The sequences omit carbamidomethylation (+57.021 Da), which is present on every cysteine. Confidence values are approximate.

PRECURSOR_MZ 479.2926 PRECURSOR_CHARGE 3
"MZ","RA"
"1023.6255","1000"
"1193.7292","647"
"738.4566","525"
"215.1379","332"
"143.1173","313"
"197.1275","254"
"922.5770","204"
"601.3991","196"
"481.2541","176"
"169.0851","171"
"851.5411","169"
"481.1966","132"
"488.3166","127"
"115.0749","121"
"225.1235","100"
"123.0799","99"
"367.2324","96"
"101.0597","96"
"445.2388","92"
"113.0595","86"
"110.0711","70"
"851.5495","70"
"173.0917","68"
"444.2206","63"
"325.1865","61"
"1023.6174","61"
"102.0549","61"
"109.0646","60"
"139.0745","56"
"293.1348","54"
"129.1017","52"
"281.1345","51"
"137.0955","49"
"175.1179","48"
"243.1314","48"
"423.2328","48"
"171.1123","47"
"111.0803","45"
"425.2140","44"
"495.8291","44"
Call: ELGITALHIK(lac)LR
Posterior probability: 75%
Not ruled out: another sequence or form (25%)
Matched peaks: 102.05 a1+ | 110.07 Imm-H | 143.12 int. LG-CO | 171.11 int. LG | 173.09 int. TA | 175.12 y1+ | 215.14 a2+ | 225.12 b2-H2O+ | 243.13 b2+ | 423.23 int. TALH | 488.32 y3+ | 601.40 y4+ | 738.46 y5+ | 851.54 y6+ | 922.58 y7+ | 1023.63 y8+ | 1193.73 y10+

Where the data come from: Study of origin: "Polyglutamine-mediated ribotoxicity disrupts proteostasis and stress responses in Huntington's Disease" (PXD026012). Species listed for the study: Homo sapiens and Mus musculus. Polysome or detergent-resistant aggregate proteins precipitated with methanol-chloroform, reduced, alkylated and trypsin digested in urea. Peptides were separated by nanoLC on a C18 EASY-Spray column and analysed by data-dependent MS/MS on a Q Exactive Plus or Orbitrap Elite. Recorded for this sample: method: HCD, Orbitrap MS/MS peak list (MaxQuant). Digest: trypsin. Fragments with a clear isotope pattern were recalculated as singly charged ions.